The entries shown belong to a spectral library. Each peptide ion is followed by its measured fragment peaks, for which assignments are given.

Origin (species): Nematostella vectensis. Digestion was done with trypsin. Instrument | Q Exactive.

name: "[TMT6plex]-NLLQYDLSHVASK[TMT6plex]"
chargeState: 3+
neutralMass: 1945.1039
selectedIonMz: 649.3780
moz: [110.071, 534.344, 633.412, 230.170, 976.528, 463.307, 570.380, 376.274, 698.438, 1176.641, 770.470, 136.075, 457.296, 120.081, 1158.632, 209.139, 175.119, 344.212, 453.775, 1089.609, 225.098, 237.134, 248.180, 279.097, 197.103, 861.501, 176.159, 1313.702, 101.071, 159.091, 857.501, 1789.978, 179.092, 188.159, 1788.960, 324.165, 429.301, 201.123, 630.346, 429.254, 349.722, 1148.640, 588.823, 489.358, 285.693, 377.216, 1928.066, 677.381, 407.155, 1295.694, 542.384, 433.296, 590.408, 207.087, 617.846, 229.118, 970.581, 112.087, 343.252, 959.500, 102.055, 304.689, 320.171, 271.697]
rel: [100, 66, 31, 28, 24, 21, 19, 19, 18, 15, 15, 15, 14, 13, 10, 9, 8, 8, 8, 8, 7, 6, 6, 6, 5, 5, 5, 4, 4, 4, 4, 4, 3, 3, 3, 3, 3, 3, 3, 2, 2, 2, 2, 2, 2, 2, 2, 2, 2, 2, 2, 2, 2, 2, 2, 2, 2, 2, 2, 2, 2, 2, 2, 2]
label: ["immonium H", "y3+", "y4+", "cleaved tag", "b6+", "y2+", "b3+", "y1+", "b4+", "b8+", "y5+", "immonium Y", "b2+", null, "b8-H2O+", "int. HV-CO", null, "b1+", null, "b7+", "int. SH", "int. HV", null, "int. YD", "int. SH-CO", "b5+", null, "b9+", "immonium Q", null, "y6+", null, null, null, null, "int. SHV", "a2+", "int. LS", null, "y6++", null, null, null, null, null, null, null, null, "int. QYD", "b9-H2O+", "a3+", null, null, "int. SH-H2O", null, "int. DL", "y7+", null, null, "b6-NH3+", null, null, null, null]
Probability correct: 0.99

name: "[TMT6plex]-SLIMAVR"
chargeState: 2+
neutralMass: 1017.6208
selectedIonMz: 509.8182
moz: [175.118, 861.495, 674.408, 745.445, 543.368, 230.169, 860.497, 430.285, 110.071, 158.092, 477.817, 104.053, 317.201, 789.461, 257.160, 116.070, 702.430, 136.075, 112.087, 589.347, 367.227, 188.159, 248.180, 142.097, 176.159, 843.479, 376.274, 328.196, 120.081, 115.086, 476.263, 500.810, 844.512, 402.289, 717.451, 339.233, 515.373, 289.206, 274.186, 917.467, 587.322, 345.223, 315.258, 203.084, 255.146, 816.520, 494.811, 343.253, 621.379, 447.312, 316.168, 700.405, 646.413, 302.153, 314.206, 299.189, 158.135, 842.492, 157.108, 263.159, 133.097, 373.226, 458.280, 199.180]
rel: [100, 89, 59, 50, 49, 47, 34, 23, 23, 21, 19, 16, 15, 15, 13, 10, 9, 9, 9, 9, 8, 8, 8, 8, 8, 7, 7, 7, 7, 6, 6, 6, 6, 6, 6, 5, 5, 5, 4, 4, 4, 4, 3, 3, 3, 3, 3, 3, 3, 2, 2, 2, 2, 2, 2, 2, 2, 2, 2, 2, 2, 2, 2, 2]
label: ["y1+", null, "b4+", "b5+", "b3+", "cleaved tag", null, "b2+", null, "y1-NH3+", null, "immonium M", "b1+", null, "y2-NH3+", null, "y6+", null, "immonium R-NH3", "y5+", null, null, null, null, null, null, null, "y3-NH3+", null, null, "y4+", "precursor-H2O++", "b6+", "a2+", "a5+", null, "a3+", "a1+", "y2+", null, null, "y3+", null, "int. MA", null, "a6+", null, null, null, null, "int. IMA", null, "a4+", "int. MAV", null, null, null, null, "y1-H2O+", null, null, null, null, null]
Probability correct: 0.99

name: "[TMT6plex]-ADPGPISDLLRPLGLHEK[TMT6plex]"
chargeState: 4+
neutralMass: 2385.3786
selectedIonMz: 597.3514
moz: [570.305, 110.071, 416.232, 1790.100, 1606.940, 505.316, 376.274, 642.374, 230.169, 1404.882, 1717.013, 1631.924, 183.148, 1022.613, 1745.008, 1519.909, 667.357, 248.179, 1291.799, 175.118, 1817.072, 120.080, 1874.094, 1449.817, 1588.926, 176.159, 1364.766, 111.073, 1301.781, 982.498, 285.656, 301.206, 805.553, 495.833, 487.304, 542.310, 343.252, 211.143, 513.285, 188.159, 1161.686, 376.727, 257.146, 136.075, 585.331, 316.149, 1178.713, 752.447, 1329.768, 852.492, 812.474, 243.147, 735.519, 253.165, 273.211, 763.511, 337.221, 155.081, 780.437, 569.301, 158.135, 267.107, 480.310, 1216.694]
rel: [100, 86, 68, 52, 51, 45, 38, 38, 33, 27, 23, 17, 16, 14, 14, 13, 10, 10, 9, 8, 7, 7, 6, 5, 5, 5, 5, 5, 5, 5, 5, 5, 4, 4, 4, 4, 4, 4, 3, 3, 3, 3, 3, 3, 3, 3, 3, 3, 3, 3, 3, 3, 3, 3, 3, 3, 3, 2, 2, 2, 2, 2, 2, 2]
label: ["b4+", "immonium H", "b2+", null, "y12+", "y2+", "y1+", "y3+", "cleaved tag", "y10+", "a15+", "b14+", "int. PI-CO", "y7+", "b15+", "y11+", "b5+", null, "y9+", null, "y14+", null, "y15+", null, "y12-H2O+", null, "b11+", "immonium H 13C", null, "b8+", null, "b1+", null, null, "y2-H2O+", "a4+", null, "int. PI", "b3+", null, "y8-NH3+", null, null, null, null, "int. ISD", "y8+", "a6+", null, null, "y5+", null, null, "y2++", "a1+", null, null, "int. PG", "b6+", null, null, "int. HE", null, null]
Probability correct: 0.99

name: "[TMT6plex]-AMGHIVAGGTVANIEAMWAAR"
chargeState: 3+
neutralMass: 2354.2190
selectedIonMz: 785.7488
moz: [626.326, 739.410, 598.332, 110.071, 838.478, 489.268, 1106.594, 1132.554, 175.119, 834.390, 909.515, 230.170, 711.415, 1061.517, 705.346, 1195.656, 1446.714, 1023.557, 1517.749, 274.186, 966.536, 947.473, 376.274, 810.483, 1205.663, 120.081, 1231.622, 1124.602, 503.271, 368.192, 136.075, 269.124, 1389.687, 186.087, 432.247, 317.192, 634.311, 1096.611, 158.092, 1177.669, 301.206, 171.112, 313.166, 582.337, 246.155, 200.139, 1294.712, 176.159, 248.180, 340.197, 486.245, 1616.819, 285.155, 428.213, 1332.673, 1078.598, 185.164, 228.134, 173.128, 704.879, 816.377, 299.169, 1044.490, 345.196]
rel: [100, 38, 25, 24, 21, 15, 15, 13, 10, 10, 10, 10, 9, 8, 8, 7, 6, 6, 5, 5, 4, 4, 4, 4, 4, 3, 3, 3, 3, 3, 3, 2, 2, 2, 2, 2, 2, 2, 2, 2, 2, 2, 2, 2, 2, 2, 2, 2, 2, 1, 1, 1, 1, 1, 1, 1, 1, 1, 1, 1, 1, 1, 1, 1]
label: ["b4+", "b5+", "a4+", "immonium H", "b6+", "b3+", "b10-H2O+", "y10+", "y1+", "y7+", "b7+", "cleaved tag", "a5+", "y9+", "y6+", null, "y14+", "b9+", "y15+", null, "b8+", "y8+", null, "a6+", "b11-H2O+", null, "y11+", "b10+", "y4+", null, null, null, "y13+", "int. AN", "b2+", "y3+", "y5+", "a10+", "y1-NH3+", null, "b1+", "int. VA", null, null, "y2+", "int. NI-CO", "b12+", null, null, null, "y4-NH3+", "y16+", "int. VAN", "int. ANIE", "y12+", null, null, "int. NI", null, "b13++", "y7-H2O+", "int. ANI", "y9-NH3+", null]
Probability correct: 0.99